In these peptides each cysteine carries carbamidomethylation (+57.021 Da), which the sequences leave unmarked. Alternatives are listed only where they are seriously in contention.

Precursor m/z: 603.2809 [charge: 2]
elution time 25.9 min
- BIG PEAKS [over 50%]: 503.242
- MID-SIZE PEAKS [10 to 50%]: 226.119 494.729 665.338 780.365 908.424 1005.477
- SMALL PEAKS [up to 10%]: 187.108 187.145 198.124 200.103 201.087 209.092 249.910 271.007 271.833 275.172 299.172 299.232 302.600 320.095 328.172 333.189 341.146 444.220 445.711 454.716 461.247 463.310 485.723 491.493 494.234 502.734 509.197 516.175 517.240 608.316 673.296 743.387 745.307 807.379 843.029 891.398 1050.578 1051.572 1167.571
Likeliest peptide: AEPQDGFQGTR
Estimated confidence: very high
Modifications: none
Elemental formula: C50H76N16O19
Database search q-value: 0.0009
Observed mass: 1204.547 Da
Cleavage: one end was not made by the enzyme
Order not shown by the fragments: A1-E2, G9-R11
Fragment assignments:
y3+: 333.189
y4+: 461.247
y5+: 608.316
y6+: 665.338
y7+: 780.365
y8+: 908.424
y8++: 454.716
y9+: 1005.477
y9++: 503.242
b2+: 201.087
y4-NH3+: 444.220
y8-NH3+: 891.398
y8-H2O++: 445.711
y9-H2O++: 494.234
y9-NH3++: 494.729
internal PQ-CO: 198.124
internal PQ: 226.119
internal PQD: 341.146
internal PQDGFQ: 673.296

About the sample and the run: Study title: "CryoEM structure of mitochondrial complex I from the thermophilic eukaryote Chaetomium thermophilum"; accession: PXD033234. The sample comes from Thermochaetoides thermophila. Sample conditions: material: purified mitochondrial complex I. enzyme=trypsin. Instrument and fragmentation method: Orbitrap Fusion Lumos, HCD.